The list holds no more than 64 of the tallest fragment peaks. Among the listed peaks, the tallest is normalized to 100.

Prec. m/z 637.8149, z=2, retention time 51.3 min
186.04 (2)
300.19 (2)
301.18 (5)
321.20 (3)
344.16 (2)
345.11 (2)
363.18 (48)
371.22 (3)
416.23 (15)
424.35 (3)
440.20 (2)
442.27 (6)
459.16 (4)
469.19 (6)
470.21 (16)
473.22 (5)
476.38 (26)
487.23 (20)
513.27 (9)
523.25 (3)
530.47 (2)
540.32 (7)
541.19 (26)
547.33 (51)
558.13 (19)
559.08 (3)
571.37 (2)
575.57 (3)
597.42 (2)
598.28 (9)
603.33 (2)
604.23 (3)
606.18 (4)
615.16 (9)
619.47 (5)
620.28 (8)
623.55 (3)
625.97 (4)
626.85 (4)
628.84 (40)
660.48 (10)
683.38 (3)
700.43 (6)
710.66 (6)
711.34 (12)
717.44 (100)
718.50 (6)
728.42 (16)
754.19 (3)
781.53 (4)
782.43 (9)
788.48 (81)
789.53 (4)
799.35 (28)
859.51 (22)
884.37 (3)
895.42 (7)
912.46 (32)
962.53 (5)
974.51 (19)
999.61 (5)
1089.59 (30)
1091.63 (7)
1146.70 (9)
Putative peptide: [Carbamidomethyl]-AGDDAAGLAISEK [0.65] / none of these [0.35]
Measured neutral mass: 1273.615 Da
Matched peaks: 186.04: b2; 301.18: b3; 363.18: y3; 416.23: b4; 469.19: b5-H2O; 470.21: b5-NH3; 476.38: y4; 487.23: b5; 540.32: b6-H2O; 541.19: b6-NH3; 547.33: y5; 558.13: b6; 559.08: b6 M+1; 598.28: b7-NH3; 615.16: b7; 628.84: parent-H2O++; 660.48: y6; 711.34: b8-NH3; 717.44: y7; 718.50: y7 M+1; 728.42: b8; 788.48: y8; 789.53: y8 M+1; 799.35: b9; 859.51: y9; 912.46: b10; 974.51: y10; 999.61: b11; 1089.59: y11; 1146.70: y12

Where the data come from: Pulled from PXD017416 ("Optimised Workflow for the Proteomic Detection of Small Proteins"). The sample was sourced from Bacillus subtilis subsp. subtilis str. 168. Conditions of this sample: strain: 168 trp+; material: cells; extract: trypsin digest; method: LTQ Orbitrap Elite, CID. Digestion protease: trypsin. Fragmentation by CID. MS2 resolution: low (0.5 m/z tolerance).